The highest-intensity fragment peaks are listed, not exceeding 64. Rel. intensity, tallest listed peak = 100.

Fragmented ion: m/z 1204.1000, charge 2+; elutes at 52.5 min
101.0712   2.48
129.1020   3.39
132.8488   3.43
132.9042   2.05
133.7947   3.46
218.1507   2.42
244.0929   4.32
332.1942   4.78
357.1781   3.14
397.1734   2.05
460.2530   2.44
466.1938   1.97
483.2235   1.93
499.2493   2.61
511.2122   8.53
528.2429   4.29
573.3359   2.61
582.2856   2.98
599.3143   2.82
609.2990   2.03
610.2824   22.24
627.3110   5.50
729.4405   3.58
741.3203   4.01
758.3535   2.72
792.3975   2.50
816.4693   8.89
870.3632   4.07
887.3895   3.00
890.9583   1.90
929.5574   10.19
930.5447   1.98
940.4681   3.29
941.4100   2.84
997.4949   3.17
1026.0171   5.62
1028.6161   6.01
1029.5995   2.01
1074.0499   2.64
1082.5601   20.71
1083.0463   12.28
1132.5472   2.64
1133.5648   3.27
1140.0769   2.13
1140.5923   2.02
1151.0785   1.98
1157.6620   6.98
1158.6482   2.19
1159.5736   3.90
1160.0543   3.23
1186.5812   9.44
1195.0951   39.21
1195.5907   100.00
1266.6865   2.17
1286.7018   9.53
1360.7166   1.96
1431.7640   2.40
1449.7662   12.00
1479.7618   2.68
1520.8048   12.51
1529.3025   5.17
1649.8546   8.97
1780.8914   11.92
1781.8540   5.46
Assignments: y2 +KA 218.1507 | y3 +N 332.1942 | y4 +Q 460.2530 | y5 +L 573.3359 | y6 +R 729.4405 | y7 +S 816.4693 | y8 +L 929.5574 | y9 +V 1028.6161 | y10 +E 1157.6620 | y11 +E 1286.7018 | y12 +Y 1449.7662 | y13 +A 1520.8048 | y14 +E 1649.8546 | y15 +M 1780.8914 | y15++ 890.9583 | y17++ +NV 997.4949 | y18++ +G 1026.0171 | y19++ +L 1082.5601 | y20++ +D 1140.0769 | b2 +QD 244.0929 | b3 +L 357.1781 | b5 +GN 528.2429 | b6 +V 627.3110 | b7 +M 758.3535 | b8 +E 887.3895 | b20++ 1159.5736 | y12-H2O 1431.7640 | y19-NH3++ 1074.0499 | b4-NH3 397.1734 | b5-NH3 511.2122 | b6-H2O 609.2990 | b6-NH3 610.2824 | b7-NH3 741.3203 | b8-NH3 870.3632 | b9-NH3 941.4100 | b20-NH3++ 1151.0785 | a1 101.0712 | a6 599.3143 | precursor-H2O++ 1195.0951 | precursor-NH3++ 1195.5907
Possible sequences:
  QDLGNVMEAYEEVLSRLQNKA, probability 0.99
Formula: C102H167N29O36S
Monoisotopic mass: 2406.1849 Da
Measured neutral mass: 2406.185 Da

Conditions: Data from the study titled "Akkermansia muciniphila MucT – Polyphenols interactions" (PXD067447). Organism of origin: Akkermansia muciniphila ATCC BAA-835. Digestion was done with trypsin. Spectra were recorded on Orbitrap Exploris 480 using HCD fragmentation.